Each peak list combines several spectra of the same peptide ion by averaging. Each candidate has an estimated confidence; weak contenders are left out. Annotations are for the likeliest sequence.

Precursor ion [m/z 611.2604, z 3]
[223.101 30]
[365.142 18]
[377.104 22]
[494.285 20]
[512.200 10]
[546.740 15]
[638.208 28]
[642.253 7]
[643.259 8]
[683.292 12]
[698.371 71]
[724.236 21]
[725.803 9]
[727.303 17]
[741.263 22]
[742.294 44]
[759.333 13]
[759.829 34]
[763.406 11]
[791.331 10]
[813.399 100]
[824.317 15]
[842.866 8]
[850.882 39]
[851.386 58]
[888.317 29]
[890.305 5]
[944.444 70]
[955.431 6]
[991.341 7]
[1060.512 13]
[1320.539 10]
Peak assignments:
* 813.399 = y7
* 698.371 = y6
* 944.444 = y8
* 223.101 = a2
* 888.317 = b7
* 377.104 = internal DNM[+15.9949]
* 741.263 = b6
* 724.236 = b6-NH3
* 494.285 = y4
* 365.142 = b3
* 824.317 = b7-CH4SO
* 759.333 = y13-CH4SO++
* 1320.539 = y11
* 791.331 = y13++
* 512.200 = b4
* 725.803 = y12-NH3++
Rank 1: SYNFDNM[+15.9949]MDGFYIAK
Confidence in the match: very strong, 98%
Calculated monoisotopic mass: 1830.7593 Da; Matched intensity: 60%; From protein: Ribulose bisphosphate carboxylase/oxygenase activase, chloroplastic (RCA1, Q9ZT00); Residues: 117-131; Taxon: Zea mays; Residues whose order the peaks leave open: S1-Y2, D5-N6, G10-F11, Y12-K15

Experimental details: Taxon: Zea mays. Fragmentation was done with CID.